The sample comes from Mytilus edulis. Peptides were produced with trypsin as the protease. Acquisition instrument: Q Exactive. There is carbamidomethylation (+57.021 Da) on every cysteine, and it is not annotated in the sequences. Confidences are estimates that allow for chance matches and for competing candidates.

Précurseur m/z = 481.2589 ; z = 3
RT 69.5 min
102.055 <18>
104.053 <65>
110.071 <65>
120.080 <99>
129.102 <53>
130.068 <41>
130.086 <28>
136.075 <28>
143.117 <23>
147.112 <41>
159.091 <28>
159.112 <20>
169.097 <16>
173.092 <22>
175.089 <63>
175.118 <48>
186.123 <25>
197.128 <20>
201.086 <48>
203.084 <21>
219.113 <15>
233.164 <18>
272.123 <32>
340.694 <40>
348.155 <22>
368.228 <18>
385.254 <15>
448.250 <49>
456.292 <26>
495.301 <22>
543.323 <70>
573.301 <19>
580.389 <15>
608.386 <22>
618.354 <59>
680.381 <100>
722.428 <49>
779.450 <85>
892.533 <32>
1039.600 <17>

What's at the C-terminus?
The residue is arginine (R).

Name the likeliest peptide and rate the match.
1) MAEAFIVHSAPIR - 0.99

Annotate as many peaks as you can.
102.055 is E immonium | 104.053 is M immonium | 110.071 is H immonium | 120.080 is F immonium | 169.097 is int AP | 173.092 is int AE-CO | 175.089 is a2 | 175.118 is y1 | 201.086 is int AE | 203.084 is b2 | 219.113 is int AF | 272.123 is int AEA | 340.694 is y6^2+ | 348.155 is int EAF | 368.228 is y3-NH3 | 385.254 is y3 | 456.292 is y4 | 543.323 is y5 | 680.381 is y6 | 779.450 is y7 | 892.533 is y8 | 1039.600 is y9

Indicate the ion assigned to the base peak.
m/z 680.381 = y6; the last 6 residues (HSAPIR), charge 1+.

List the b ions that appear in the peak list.
b2.

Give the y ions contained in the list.
y1, y3, y4, y5, y6, y7, y8 and y9.